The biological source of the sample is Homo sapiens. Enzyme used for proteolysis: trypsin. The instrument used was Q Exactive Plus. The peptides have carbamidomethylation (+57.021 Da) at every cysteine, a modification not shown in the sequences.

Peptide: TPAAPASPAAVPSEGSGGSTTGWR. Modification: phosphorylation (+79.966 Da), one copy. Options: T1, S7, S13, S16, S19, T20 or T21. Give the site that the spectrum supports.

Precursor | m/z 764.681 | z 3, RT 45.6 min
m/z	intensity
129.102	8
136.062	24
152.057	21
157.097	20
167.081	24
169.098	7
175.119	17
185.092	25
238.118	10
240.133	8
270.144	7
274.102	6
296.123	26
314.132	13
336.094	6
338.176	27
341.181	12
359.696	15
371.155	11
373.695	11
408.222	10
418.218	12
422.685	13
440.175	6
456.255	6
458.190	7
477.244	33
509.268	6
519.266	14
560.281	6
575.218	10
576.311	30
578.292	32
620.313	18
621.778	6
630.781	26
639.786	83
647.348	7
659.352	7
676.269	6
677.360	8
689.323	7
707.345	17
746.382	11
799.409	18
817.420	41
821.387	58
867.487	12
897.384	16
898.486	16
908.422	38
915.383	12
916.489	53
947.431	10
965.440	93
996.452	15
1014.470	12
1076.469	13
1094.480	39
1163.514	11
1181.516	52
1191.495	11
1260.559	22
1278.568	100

Localized to S7: TPAAPAS[Phospho]PAAVPSEGSGGSTTGWR. The site that agrees with b3 at 270.144, b4 at 341.181 and b6 at 509.268 is S7 and not T1. The modification must be on S7, not on S13, to fit y13(2+) at 639.786, y12 at 1181.516 and y13 at 1278.568. With the modification on S7 there is a fit to y13(2+) at 639.786, y10 at 965.440 and y13 at 1278.568; with it on S16 there is not.

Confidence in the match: secure, 98%
What each peak is: y1 (175.119) | y3 (418.218) | y4 (519.266) | y5 (620.313) | y6 (707.345) | y8 (821.387) | y9 (908.422) | y10 (965.440) | y11 (1094.480) | y12 (1181.516) | y13 (1278.568) | y13(2+) (639.786) | y14(2+) (689.323) | b3 (270.144) | b4 (341.181) | b6 (509.268) | b7 (676.269) | b11 (1014.470) | y10-H2O (947.431) | y11-H2O (1076.469) | y12-H2O (1163.514) | y13-H2O (1260.559) | y13-H2O(2+) (630.781) | b7-H3PO4 (578.292) | b9-H3PO4 (746.382) | b10-H3PO4 (817.420) | b10-H2O (897.384) | b11-H3PO4 (916.489) | b11-H2O (996.452) | internal PS-CO (157.097) | internal PS-H2O (167.081) | internal PA (169.098) | internal PS (185.092) | internal PAA (240.133) | internal SEG (274.102) | internal PSE-H2O (296.123) | internal PSE (314.132) | internal PAS[Phospho] (336.094) | internal PSEG (371.155) | internal PAAPA (408.222) | internal PSEGS (458.190) | internal PAAPAS[Phospho] (575.218)